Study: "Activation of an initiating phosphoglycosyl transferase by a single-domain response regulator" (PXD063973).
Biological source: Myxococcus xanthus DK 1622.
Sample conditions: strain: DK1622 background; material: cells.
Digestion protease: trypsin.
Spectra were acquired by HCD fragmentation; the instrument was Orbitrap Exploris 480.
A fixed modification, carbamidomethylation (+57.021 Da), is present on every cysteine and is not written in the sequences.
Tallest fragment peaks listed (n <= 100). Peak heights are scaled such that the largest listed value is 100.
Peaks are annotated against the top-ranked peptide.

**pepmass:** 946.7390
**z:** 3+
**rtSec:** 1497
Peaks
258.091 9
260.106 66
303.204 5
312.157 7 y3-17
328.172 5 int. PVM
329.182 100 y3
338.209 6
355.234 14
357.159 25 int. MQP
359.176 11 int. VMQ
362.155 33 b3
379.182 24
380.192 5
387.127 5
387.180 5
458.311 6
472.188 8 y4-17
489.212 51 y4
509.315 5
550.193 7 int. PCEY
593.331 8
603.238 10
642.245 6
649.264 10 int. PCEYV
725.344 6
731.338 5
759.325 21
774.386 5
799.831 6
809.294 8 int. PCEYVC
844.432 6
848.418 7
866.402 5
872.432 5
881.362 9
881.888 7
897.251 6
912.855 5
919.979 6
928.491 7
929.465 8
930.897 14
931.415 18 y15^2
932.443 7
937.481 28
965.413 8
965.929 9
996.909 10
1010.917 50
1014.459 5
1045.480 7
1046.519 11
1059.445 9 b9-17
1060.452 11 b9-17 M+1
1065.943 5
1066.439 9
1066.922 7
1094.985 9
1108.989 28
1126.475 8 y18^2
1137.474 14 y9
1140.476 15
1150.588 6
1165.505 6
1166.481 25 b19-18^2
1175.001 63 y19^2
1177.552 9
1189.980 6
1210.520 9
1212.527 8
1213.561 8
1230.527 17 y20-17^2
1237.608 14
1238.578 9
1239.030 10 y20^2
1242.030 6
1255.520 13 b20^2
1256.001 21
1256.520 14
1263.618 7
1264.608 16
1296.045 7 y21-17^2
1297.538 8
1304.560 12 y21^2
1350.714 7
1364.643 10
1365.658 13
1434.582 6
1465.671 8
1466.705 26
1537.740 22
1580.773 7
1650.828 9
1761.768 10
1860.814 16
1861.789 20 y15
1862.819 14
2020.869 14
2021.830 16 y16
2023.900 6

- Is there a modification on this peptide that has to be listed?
  No, none to report.

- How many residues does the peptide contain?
  Length: 23 residues.

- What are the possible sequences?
  MVMQPVMCVHCEKAPCEYVCPVN
P(correct): 99%

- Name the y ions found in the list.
  y3, y4, y9, y15, y16, y18, y19, y20 and y21.

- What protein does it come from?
  Molybdopterin oxidoreductase, iron-sulfur binding subunit (MXAN_6079, Q1CZF9), residues 877 to 899.

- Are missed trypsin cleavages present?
  Missed after K13; count 1.

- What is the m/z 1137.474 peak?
  At m/z 1137.474: y9, corresponding to the last 9 residues (PCEYVCPVN), charge 1+.